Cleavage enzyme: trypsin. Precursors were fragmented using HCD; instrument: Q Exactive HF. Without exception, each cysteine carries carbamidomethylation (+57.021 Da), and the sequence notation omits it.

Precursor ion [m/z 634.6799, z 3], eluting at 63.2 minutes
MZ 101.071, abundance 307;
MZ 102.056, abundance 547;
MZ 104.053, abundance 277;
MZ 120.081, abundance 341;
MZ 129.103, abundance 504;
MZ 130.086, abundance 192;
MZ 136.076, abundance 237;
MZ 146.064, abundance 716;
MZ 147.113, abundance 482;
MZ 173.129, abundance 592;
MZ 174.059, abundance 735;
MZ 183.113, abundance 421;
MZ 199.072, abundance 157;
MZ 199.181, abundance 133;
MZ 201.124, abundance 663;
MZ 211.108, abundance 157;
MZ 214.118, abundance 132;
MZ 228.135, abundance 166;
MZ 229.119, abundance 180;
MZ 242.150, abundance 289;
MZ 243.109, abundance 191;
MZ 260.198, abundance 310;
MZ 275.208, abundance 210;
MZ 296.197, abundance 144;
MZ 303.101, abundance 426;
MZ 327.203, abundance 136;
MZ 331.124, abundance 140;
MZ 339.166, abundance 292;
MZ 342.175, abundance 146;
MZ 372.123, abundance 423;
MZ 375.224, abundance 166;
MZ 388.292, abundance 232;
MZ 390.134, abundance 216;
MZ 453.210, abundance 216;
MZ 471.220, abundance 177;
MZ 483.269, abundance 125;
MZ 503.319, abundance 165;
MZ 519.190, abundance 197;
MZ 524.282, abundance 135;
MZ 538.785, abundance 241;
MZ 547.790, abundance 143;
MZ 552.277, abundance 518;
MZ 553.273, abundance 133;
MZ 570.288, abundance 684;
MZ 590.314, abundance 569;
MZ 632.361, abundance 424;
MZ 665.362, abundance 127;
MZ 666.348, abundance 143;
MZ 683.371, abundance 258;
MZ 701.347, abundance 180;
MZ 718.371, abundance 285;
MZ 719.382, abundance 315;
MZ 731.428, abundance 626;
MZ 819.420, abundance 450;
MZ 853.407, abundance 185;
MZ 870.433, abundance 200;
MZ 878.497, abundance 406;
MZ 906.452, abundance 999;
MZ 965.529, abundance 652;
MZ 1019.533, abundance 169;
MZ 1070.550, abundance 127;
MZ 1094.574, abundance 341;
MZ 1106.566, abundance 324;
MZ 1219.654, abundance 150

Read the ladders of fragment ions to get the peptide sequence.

Neutral mass 1901.018 Da (precursor m/z 634.6799, 3+).

y series read C-terminus first; origin at water plus a proton (19.018):
y1 147.113: +128.095 = K
y2 260.198: +113.085 = L/I
y3 375.224: +115.026 = D
y5 590.314: +215.090 = tentatively N + T, or Q + S, order unknown
y6 718.371: +128.057 = Q
y7 819.420: +101.049 = T
y8 906.452: +87.032 = S
y9 1019.533: +113.081 = L/I
y10 1106.566: +87.033 = S
y11 1219.654: +113.088 = L/I
The last y ion falls 682.37 short of MH+, which corresponds to an unread stretch

b series, reading in from the N-terminus, initial value a proton (1.007):
b2 229.119: +228.112 = tentatively D + L/I, or E + V, or M + P, order unknown
b4 471.220: +242.101 = tentatively N + Q, order unknown
b5 570.288: +99.068 = V
b6 683.371: +113.083 = L/I

Putting the steps together: [228.112 Da][242.101 Da]VLLSLSTQ[215.090 Da]DLK. This is not a full sequence. Read L as L or I.

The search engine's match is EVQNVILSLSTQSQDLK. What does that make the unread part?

228.112 = EV (calculated 228.111)
242.101 = QN (calculated 242.102)
215.090 = SQ (calculated 215.091)
The peptide's calculated mass is 1901.011 Da.

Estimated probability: 99%
Peak annotations: Q immonium = 101.071, a1 = 102.056, y1-H2O = 129.103, y1-NH3 = 130.086, y1 = 147.113, a2 = 201.124, b2-H2O = 211.108, int. NV = 214.118, int. VQ = 228.135, b2 = 229.119, int. QN = 243.109, y2 = 260.198, int. NVI = 327.203, int. SQD = 331.124, b3-H2O = 339.166, int. VQN = 342.175, y3 = 375.224, b4-H2O = 453.210, b4 = 471.220, b5-H2O = 552.277, b5 = 570.288, y5 = 590.314, b6-H2O = 665.362, b6-NH3 = 666.348, b6 = 683.371, y6-NH3 = 701.347, y6 = 718.371, y7 = 819.420, y8 = 906.452, y9 = 1019.533, y10 = 1106.566, y11 = 1219.654